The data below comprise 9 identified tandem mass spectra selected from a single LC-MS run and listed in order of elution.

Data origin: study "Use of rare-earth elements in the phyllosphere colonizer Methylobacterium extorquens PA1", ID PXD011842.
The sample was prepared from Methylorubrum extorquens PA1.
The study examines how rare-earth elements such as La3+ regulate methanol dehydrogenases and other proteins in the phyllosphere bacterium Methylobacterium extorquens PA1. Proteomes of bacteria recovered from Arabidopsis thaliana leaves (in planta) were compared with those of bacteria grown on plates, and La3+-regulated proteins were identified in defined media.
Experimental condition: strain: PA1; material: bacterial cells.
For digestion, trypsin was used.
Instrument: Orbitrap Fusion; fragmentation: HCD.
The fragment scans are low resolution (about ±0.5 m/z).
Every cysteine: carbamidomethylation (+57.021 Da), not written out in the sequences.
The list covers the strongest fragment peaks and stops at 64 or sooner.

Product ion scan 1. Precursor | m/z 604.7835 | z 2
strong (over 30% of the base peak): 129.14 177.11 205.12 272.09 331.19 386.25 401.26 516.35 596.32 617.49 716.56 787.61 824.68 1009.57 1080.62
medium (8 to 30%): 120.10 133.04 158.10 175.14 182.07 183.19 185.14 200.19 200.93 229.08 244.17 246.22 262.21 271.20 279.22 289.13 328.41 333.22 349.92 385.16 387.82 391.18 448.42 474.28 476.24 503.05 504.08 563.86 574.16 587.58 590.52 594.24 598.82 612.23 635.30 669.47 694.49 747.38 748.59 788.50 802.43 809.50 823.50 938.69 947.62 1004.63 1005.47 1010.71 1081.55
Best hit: KAADEMWMAR [0.99]
PTMs: none | Explained intensity: 24% | Cleavages seen: 7 of 9 | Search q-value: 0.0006
Assignments: y1+ (175.14), y2+ (246.22), y5+ (694.49), y6+ (823.50), y7+ (938.69), y8+ (1009.57), y9+ (1080.62), b2+ (200.19), b3+ (271.20), b4+ (386.25), b2-NH3+ (183.19), y8+ isotope (1010.71), y9+ isotope (1081.55)

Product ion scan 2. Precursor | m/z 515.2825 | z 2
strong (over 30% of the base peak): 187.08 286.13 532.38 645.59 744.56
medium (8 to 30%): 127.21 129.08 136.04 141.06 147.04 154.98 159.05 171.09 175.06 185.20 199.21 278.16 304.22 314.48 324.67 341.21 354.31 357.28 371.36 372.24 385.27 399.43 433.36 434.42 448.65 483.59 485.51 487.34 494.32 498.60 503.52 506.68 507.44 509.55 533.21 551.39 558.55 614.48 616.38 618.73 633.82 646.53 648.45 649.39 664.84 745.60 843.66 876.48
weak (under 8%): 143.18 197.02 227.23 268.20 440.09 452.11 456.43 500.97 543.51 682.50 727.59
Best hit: GEVVLVEER [0.99]
PTMs: none | Explained intensity: 50% | Cleavages seen: 7 of 8 | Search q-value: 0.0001 | From protein: Flagellar motor switch protein FliN (fliY, A0A1S1NV60) | Taxon: Methylorubrum extorquens
Assignments: y1+ (175.06), y2+ (304.22), y3+ (433.36), y4+ (532.38), y5+ (645.59), y6+ (744.56), y7+ (843.66), b2+ (187.08), b3+ (286.13), b4+ (385.27), y6-NH3+ (727.59), b3-H2O+ (268.20), a2+ (159.05), p-H2O++ (506.68), y3+ isotope (434.42), y4+ isotope (533.21), y5+ isotope (646.53), y6+ isotope (745.60)

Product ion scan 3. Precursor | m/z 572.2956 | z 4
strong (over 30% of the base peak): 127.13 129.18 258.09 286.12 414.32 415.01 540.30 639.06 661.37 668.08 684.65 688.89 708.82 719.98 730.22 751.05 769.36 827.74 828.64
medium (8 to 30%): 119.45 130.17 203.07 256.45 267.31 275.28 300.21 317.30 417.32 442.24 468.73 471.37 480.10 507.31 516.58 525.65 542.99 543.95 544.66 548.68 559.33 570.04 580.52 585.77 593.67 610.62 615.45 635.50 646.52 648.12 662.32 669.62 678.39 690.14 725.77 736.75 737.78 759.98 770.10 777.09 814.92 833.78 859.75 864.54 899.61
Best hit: VWVFKGEILEHDPM(ox)AQDKK [0.90]
PTMs: oxidation on M14 | Explained intensity: 14% | Cleavages seen: 3 of 18 | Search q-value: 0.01 | From protein: Small ribosomal subunit protein uS3 (rpsC, A0A1S1P4Z3) | Taxon: Methylorubrum extorquens
Assignments: y2+ (275.28), y7++ (417.32), y17+++ (668.08), b2+ (286.12), y1-H2O+ (129.18), a2+ (258.09)

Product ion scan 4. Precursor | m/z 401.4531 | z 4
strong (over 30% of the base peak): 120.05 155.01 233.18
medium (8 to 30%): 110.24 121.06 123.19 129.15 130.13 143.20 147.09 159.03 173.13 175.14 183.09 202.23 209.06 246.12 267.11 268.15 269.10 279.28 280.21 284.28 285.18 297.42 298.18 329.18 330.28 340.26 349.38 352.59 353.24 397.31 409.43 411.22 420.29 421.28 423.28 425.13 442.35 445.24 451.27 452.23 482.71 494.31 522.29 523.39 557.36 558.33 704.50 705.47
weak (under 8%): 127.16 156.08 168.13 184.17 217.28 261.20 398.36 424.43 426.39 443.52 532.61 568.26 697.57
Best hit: EAMHAVFLFHCIK [0.99]
PTMs: only the fixed ones | Explained intensity: 37% | Cleavages seen: 7 of 12 | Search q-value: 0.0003
Assignments: y1+ (147.09), y3+ (420.29), y4+ (557.36), y5+ (704.50), y6++ (409.43), y8++ (532.61), y9++ (568.26), y1-H2O+ (129.15), b2-H2O+ (183.09), b4-H2O+ (451.27), b5-H2O+ (522.29), a2+ (173.13), p-H2O++++ (397.31), immonium H (110.24), immonium F (120.05), b4-H2O+ isotope (452.23), y5+ isotope (705.47)

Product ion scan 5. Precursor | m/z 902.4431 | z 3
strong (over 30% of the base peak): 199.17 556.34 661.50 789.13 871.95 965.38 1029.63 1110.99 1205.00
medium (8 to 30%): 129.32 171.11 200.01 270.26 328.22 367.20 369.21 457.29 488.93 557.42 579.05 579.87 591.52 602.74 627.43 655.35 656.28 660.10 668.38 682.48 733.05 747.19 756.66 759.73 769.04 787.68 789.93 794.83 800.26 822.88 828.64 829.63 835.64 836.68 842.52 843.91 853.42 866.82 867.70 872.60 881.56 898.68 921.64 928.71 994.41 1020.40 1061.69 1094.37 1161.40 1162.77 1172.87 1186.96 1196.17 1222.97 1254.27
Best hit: VVVSTYQSVSGAGKEAM(ox)DELFSQTR [0.90]
PTMs: oxidation on M17 | Explained intensity: 39% | Cleavages seen: 11 of 24 | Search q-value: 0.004
Assignments: y14++ (800.26), y15++ (828.64), y16++ (871.95), y17++ (921.64), y18++ (965.38), y20++ (1110.99), y21++ (1161.40), y22++ (1205.00), y23++ (1254.27), y23+++ (836.68), b2+ (199.17), b14++ (682.48), b15++ (747.19), b4-H2O+ (367.20), a2+ (171.11), a3+ (270.26)

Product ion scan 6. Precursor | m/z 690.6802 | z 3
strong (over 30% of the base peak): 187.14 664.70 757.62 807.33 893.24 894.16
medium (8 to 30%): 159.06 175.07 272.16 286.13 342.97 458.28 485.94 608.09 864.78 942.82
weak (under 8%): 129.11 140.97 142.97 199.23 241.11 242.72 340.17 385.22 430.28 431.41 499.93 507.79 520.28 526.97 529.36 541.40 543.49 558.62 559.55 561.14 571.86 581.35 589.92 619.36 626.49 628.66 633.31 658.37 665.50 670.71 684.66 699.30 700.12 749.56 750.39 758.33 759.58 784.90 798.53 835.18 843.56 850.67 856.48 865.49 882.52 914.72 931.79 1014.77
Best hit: DAVGDVWIEDGRVVAPSER [0.99]
PTMs: none | Explained intensity: 63% | Cleavages seen: 10 of 18 | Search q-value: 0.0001 | From protein: Formylmethanofuran dehydrogenase subunit A (Mext_1826, A0ABF7PFH0) | Taxon: Methylorubrum extorquens
Assignments: y1+ (175.07), y6+ (658.37), y9++ (485.94), y10++ (543.49), y11++ (608.09), y12++ (664.70), y14++ (807.33), y15++ (864.78), y16++ (893.24), y17++ (942.82), b2+ (187.14), b3+ (286.13), b4+ (342.97), b5+ (458.28), b8+ (856.48), y13++ or y7+ (757.62), immonium W (159.06)

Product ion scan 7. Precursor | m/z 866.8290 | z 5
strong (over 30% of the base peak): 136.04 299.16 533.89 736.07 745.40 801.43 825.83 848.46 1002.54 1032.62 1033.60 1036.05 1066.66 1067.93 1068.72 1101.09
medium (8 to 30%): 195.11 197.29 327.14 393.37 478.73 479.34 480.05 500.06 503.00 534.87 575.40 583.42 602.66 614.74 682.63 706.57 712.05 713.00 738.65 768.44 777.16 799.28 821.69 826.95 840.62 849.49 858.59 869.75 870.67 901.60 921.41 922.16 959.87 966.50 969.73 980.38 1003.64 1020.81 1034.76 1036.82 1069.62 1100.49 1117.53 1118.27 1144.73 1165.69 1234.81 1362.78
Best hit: YYPGHVIAMPPPLSDGQLTYPKNDKGEPVVPETADQYSR [0.90]
PTMs: none | Explained intensity: 29% | Cleavages seen: 8 of 38 | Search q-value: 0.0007 | From protein: Cytochrome c1 (Mchl_2767, B7KPM0) | Taxon: Methylorubrum extorquens
Assignments: y7+ (840.62), y9+ (1066.66), y9++ (533.89), y10+ (1165.69), y10++ (583.42), b2+ (327.14), b8+ (901.60), b9+ (1032.62), b16++ (848.46), b20++ (1101.09), a2+ (299.16), immonium Y (136.04), b9+ isotope (1033.60)

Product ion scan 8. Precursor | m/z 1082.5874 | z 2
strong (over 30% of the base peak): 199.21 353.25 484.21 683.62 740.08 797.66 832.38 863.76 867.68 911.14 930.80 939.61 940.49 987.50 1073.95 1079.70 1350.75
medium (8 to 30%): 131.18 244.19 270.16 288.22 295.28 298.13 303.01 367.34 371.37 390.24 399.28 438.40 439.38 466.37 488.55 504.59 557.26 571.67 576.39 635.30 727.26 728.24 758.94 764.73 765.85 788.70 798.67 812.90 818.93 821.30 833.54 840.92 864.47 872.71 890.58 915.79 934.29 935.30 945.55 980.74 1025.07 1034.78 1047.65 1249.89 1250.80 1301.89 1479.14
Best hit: ALLSVSDKTGLTDFAAALSQR [0.99]
PTMs: none | Explained intensity: 35% | Cleavages seen: 11 of 20 | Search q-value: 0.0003 | From protein: Bifunctional purine biosynthesis protein PurH (purH, A0AAX3W8S3) | Taxon: Methylorubrum extorquens
Assignments: y2+ (303.01), y3+ (390.24), y8+ (863.76), y10+ (1079.70), y12+ (1249.89), y13+ (1350.75), y14++ (740.08), y16++ (840.92), y17++ (890.58), y18++ (934.29), b3+ (298.13), b5+ (484.21), b6+ (571.67), b9+ (915.79), b13+ (1301.89), b4-H2O+ (367.34), b5-H2O+ (466.37), a3+ (270.16), y15++ or b8-NH3+ (797.66), p-H2O++ (1073.95)

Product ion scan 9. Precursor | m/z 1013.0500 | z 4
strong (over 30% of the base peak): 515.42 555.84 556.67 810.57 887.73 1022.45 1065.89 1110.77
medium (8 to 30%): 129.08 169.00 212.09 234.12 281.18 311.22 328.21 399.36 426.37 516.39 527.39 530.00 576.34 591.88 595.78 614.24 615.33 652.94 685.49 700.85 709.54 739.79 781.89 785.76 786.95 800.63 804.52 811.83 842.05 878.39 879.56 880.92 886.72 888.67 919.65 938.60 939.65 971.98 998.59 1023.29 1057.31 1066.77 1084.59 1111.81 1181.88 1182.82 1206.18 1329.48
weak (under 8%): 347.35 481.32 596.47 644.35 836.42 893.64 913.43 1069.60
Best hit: SPKVESIATYLDLIKDPATSPNSIDVLAPNVDAVPALSK [0.90]
PTMs: none | Explained intensity: 52% | Cleavages seen: 15 of 38 | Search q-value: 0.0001
Assignments: y2+ (234.12), y3+ (347.35), y5+ (515.42), y6+ (614.24), y7+ (685.49), y8+ (800.63), y11+ (1110.77), y11++ (555.84), y12+ (1181.88), b9+ (913.43), b12++ (652.94), b13++ (709.54), b16++ (887.73), b19++ (1022.45), b20++ (1065.89), b23+++ (810.57), y1-H2O+ (129.08), y6-H2O+ (596.47), y5+ isotope (516.39), y6+ isotope (615.33), y11+ isotope (1111.81), y12+ isotope (1182.82)